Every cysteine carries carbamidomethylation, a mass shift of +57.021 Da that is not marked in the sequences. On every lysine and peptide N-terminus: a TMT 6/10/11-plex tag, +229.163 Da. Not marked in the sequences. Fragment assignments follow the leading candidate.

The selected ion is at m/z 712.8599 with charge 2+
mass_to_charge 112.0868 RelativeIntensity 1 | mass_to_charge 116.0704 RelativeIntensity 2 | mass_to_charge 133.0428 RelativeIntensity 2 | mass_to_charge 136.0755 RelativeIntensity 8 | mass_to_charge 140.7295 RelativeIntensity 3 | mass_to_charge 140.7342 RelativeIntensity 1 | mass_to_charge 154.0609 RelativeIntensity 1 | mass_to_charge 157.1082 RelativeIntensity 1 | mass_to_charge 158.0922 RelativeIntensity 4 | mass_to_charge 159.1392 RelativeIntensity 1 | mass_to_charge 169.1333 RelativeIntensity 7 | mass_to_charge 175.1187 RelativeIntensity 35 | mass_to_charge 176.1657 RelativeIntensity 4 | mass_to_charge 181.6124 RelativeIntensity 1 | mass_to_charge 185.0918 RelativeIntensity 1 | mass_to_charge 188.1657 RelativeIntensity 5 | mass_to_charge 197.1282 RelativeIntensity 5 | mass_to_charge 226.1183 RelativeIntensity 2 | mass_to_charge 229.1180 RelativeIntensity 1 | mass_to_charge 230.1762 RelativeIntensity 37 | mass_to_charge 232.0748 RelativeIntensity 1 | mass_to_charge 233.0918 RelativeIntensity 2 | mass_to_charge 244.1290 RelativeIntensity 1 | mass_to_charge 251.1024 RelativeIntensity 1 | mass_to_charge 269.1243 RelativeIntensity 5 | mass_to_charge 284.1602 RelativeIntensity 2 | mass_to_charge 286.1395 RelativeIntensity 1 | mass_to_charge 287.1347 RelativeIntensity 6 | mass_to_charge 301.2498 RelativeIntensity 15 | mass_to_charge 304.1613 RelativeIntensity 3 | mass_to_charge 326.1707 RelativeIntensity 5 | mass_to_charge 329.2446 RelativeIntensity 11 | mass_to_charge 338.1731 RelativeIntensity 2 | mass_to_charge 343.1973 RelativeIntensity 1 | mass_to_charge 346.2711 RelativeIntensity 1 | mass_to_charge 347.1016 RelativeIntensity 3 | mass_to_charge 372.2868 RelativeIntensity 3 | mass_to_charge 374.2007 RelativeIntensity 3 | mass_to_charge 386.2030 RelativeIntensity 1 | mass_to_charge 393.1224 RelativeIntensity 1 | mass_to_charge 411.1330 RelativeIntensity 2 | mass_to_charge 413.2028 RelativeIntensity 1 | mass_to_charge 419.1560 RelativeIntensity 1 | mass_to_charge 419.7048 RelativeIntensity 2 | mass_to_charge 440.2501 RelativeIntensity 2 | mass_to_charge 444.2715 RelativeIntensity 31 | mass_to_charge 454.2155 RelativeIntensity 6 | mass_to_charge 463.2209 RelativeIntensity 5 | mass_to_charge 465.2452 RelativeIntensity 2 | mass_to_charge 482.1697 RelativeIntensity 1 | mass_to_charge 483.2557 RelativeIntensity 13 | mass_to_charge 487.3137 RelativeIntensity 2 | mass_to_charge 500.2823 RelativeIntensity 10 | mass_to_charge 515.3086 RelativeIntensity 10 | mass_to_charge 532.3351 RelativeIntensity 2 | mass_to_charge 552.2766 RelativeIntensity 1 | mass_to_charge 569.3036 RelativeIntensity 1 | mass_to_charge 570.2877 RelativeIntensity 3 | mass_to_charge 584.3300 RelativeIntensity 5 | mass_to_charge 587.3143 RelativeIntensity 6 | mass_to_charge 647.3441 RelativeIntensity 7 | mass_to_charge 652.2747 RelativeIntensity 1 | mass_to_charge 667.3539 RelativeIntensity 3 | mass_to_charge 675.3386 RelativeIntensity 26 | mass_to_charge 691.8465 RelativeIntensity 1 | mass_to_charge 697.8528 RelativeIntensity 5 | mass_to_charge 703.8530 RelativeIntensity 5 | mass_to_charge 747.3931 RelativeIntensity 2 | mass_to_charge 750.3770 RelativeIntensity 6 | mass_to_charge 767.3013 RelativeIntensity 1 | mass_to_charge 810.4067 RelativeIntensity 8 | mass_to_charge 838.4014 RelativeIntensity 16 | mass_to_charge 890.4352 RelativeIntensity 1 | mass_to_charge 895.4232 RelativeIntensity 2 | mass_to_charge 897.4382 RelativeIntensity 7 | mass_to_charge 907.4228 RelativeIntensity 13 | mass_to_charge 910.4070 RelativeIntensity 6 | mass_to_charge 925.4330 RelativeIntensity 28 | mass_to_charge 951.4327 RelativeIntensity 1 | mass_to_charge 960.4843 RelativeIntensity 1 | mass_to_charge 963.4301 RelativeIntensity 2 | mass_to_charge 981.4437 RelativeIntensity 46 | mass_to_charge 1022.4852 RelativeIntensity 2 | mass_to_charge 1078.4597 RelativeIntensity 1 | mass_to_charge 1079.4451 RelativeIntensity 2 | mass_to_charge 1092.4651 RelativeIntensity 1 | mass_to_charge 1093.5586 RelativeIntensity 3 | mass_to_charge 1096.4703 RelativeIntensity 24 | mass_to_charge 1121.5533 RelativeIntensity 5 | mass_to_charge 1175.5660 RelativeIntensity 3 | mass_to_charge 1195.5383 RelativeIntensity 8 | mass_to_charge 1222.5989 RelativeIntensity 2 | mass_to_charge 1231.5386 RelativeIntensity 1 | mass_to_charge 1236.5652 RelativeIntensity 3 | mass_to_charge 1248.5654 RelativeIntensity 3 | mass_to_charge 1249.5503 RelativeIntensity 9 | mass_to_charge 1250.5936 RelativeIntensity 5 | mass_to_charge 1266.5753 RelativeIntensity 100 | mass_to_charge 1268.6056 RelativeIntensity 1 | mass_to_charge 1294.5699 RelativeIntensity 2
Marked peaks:
- 175.1187: y1
- 304.1613: y2
- 500.2823: y4
- 587.3143: y5
- 750.3770: y6
- 910.4070: y7
- 981.4437: y8
- 1096.4703: y9
- 329.2446: b1
- 444.2715: b2
- 515.3086: b3
- 675.3386: b4
- 838.4014: b5
- 925.4330: b6
- 1022.4852: b7
- 1121.5533: b8
- 1250.5936: b9
- 157.1082: y1-H2O
- 158.0922: y1-NH3
- 287.1347: y2-NH3
- 386.2030: y3-NH3
- 483.2557: y4-NH3
- 569.3036: y5-H2O
- 570.2877: y5-NH3
- 963.4301: y8-H2O
- 1078.4597: y9-H2O
- 1079.4451: y9-NH3
- 907.4228: b6-H2O
- 487.3137: a3
- 810.4067: a5
- 897.4382: a6
- 1093.5586: a8
- 1222.5989: a9
- 703.8530: parent-H2O^2
- 169.1333: int PV-CO
- 185.0918: int SP
- 197.1282: int PV
- 229.1180: int VE
- 232.0748: int AC
- 233.0918: int YS-H2O
- 251.1024: int YS
- 284.1602: int SPV
- 326.1707: int PVE
- 347.1016: int DAC
- 393.1224: int CYS-H2O
- 411.1330: int CYS
- 413.2028: int SPVE
- 482.1697: int ACYS
- 112.0868: Imm-R-NH3
- 133.0428: Imm-C(cam)
- 136.0755: Imm-Y
Proposed peptides: {"VDACYSPVER": "very strong, 99%"}
Calculated monoisotopic mass: 1423.6969 Da
Taxon: Escherichia coli
Neutral mass: 1423.705 Da
Peptide ends: one end was not made by the enzyme

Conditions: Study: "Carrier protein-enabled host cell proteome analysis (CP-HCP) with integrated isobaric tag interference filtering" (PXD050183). The sample material stems from Escherichia coli. The study tests how a high-abundance recombinant protein (BSA) interferes with quantification of E. coli host cell proteins in TMT-multiplexed carrier-proteome experiments. It compares MS2 and MS3 (SPS with real-time search) acquisition methods and introduces an interference detection channel to flag co-isolation and co-fragmentation. Digest: trypsin. Run on Orbitrap Fusion, fragmented with HCD.